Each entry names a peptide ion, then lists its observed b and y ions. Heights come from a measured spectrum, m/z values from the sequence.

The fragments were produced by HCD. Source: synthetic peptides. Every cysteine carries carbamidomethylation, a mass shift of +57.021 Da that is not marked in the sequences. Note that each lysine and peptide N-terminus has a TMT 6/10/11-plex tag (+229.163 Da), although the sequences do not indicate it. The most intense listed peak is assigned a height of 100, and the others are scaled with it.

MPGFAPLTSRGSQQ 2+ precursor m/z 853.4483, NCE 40
147.076; 6% "y1"
275.135; 3% "y2"
361.211; 100% "b1"
362.167; 1% "y3"
419.188; 2% "y4"
458.263; 3% "b2"
515.285; 15% "b3"
575.290; 5% "y5"
662.353; 27% "b4"
733.390; 27% "b5"
763.369; 7% "y7"
780.414; 1% "b13++"
830.443; 2% "b6"
876.453; 2% "y8"
943.527; 4% "b7"
973.506; 30% "y9"
1044.543; 13% "y10"
1131.607; 1% "b9"
1191.612; 3% "y11"
1248.633; 7% "y12"
1345.686; 52% "y13"

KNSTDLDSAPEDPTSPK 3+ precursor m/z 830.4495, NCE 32
237.168; 2% "y2++"
351.239; 2% "b2++"
376.276; 8% "y1"
379.734; 12% "y5++"
394.755; 2% "b3++"
437.248; 4% "y6++"
445.279; 3% "b4++"
473.328; 69% "y2"
502.792; 54% "b5++"
550.295; 34% "y8++"
559.335; 10% "b6++"
560.361; 24% "y3"
585.814; 4% "y9++"
587.428; 3% "b1"
616.848; 82% "b7++"
660.364; 65% "b8++"
661.408; 13% "y4"
695.883; 71% "b9++"
701.471; 2% "b2"
744.409; 4% "b10++"
758.461; 100% "y5"
808.930; 10% "b11++"
866.444; 51% "b12++"
873.488; 15% "y6"
889.551; 1% "b4"
914.970; 1% "b13++"
965.494; 2% "b14++"
1002.531; 5% "y7"
1004.578; 8% "b5"
1099.583; 31% "y8"
1117.662; 2% "b6"
1170.620; 2% "y9"
1232.689; 9% "b7"
1257.652; 4% "y10"
1319.721; 8% "b8"
1390.758; 16% "b9"
1485.763; 2% "y12"
1616.853; 1% "b11"
1731.880; 3% "b12"

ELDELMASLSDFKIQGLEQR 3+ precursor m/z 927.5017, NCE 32
175.119; 40% "y1"
303.178; 55% "y2"
359.213; 27% "b1"
432.220; 8% "y3"
472.297; 13% "b2"
587.324; 53% "b3"
600.867; 4% "y8++"
602.326; 12% "y5"
674.401; 100% "y9++"
716.366; 23% "b4"
730.384; 14% "y6"
731.914; 10% "y10++"
775.430; 10% "y11++"
829.450; 32% "b5"
831.972; 7% "y12++"
843.468; 12% "y7"
875.488; 13% "y13++"
911.007; 8% "y14++"
960.491; 15% "b6"
969.518; 18% "b13++"
976.527; 13% "y15++"
1026.060; 9% "b14++"
1031.528; 12% "b7"
1033.069; 5% "y16++"
1090.090; 10% "b15++"
1097.591; 21% "y17++"
1118.600; 16% "b16++"
1211.646; 8% "y19++"
1239.664; 11% "b18++"
1433.703; 11% "b11"

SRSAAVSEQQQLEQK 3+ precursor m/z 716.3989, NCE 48
237.155; 16% "b2++"
280.671; 8% "b3++"
316.190; 12% "b4++"
317.202; 13% "b1"
351.708; 29% "b5++"
376.276; 100% "y1"
401.243; 18% "b6++"
444.759; 22% "b7++"
473.303; 13% "b2"
504.334; 59% "y2"
509.280; 32% "b8++"
560.335; 9% "b3"
573.309; 26% "b9++"
631.372; 12% "b4"
633.377; 47% "y3"
637.339; 11% "b10++"
701.368; 2% "b11++"
702.410; 26% "b5"
746.461; 17% "y4"
801.478; 10% "b6"
874.520; 3% "y5"
888.510; 11% "b7"
1017.553; 19% "b8"
1145.611; 5% "b9"

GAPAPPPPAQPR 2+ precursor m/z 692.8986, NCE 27
175.119; 2% "y1"
272.172; 6% "y2"
287.192; 9% "b1"
358.229; 100% "b2"
400.230; 2% "y3"
430.243; 13% "y8++"
455.282; 4% "b3"
514.288; 2% "y10++"
526.319; 63% "b4"
549.806; 2% "y11++"
568.320; 2% "y5"
623.371; 7% "b5"
665.373; 5% "y6"
720.424; 2% "b6"
762.426; 8% "y7"
859.478; 41% "y8"
930.516; 3% "y9"
985.567; 2% "b9"
1027.568; 51% "y10"
1098.605; 3% "y11"
1113.625; 7% "b10"

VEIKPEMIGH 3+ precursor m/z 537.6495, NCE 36
156.077; 100% "y1"
213.098; 60% "y2"
326.182; 7% "y3"
329.239; 7% "b1"
457.223; 3% "y4"
458.281; 9% "b2"
464.815; 42% "b4++"
513.342; 2% "b5++"
571.365; 5% "b3"
577.863; 96% "b6++"
641.855; 1% "y9++"
643.383; 89% "b7++"
683.318; 3% "y6"
699.925; 32% "b8++"
728.436; 52% "b9++"
928.623; 2% "b4"